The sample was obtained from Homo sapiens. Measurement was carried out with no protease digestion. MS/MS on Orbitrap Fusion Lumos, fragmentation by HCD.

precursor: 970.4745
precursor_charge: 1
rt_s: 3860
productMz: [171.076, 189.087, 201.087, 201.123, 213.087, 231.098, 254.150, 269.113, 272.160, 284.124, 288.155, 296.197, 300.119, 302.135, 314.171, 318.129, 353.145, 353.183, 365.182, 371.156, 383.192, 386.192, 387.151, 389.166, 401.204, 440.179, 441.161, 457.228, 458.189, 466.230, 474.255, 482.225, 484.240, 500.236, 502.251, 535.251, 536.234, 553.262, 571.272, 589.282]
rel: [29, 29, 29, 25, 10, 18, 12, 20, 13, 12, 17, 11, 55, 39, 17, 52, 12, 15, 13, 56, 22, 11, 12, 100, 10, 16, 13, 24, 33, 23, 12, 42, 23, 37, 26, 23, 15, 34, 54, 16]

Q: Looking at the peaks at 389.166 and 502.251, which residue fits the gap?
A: The separation is 113.085, consistent with leucine or isoleucine (L/I) at residue mass 113.084.

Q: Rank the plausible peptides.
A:
1. STEALSLSY - 99%

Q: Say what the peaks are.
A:
b2	189.09
ALS-H2O internal	254.15
y2	269.11
ALS internal	272.16
TEA-H2O internal	284.12
SLS internal	288.16
TEA internal	302.14
EAL internal	314.17
b3	318.13
b4-H2O	371.16
b4	389.17
EALS internal	401.20
a5	474.26
b5-H2O	484.24
b5	502.25
b6-H2O	571.27
b6	589.28

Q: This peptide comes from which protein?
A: Mediator of RNA polymerase II transcription subunit 18 (MED18, Q9BUE0), residues 159 to 167.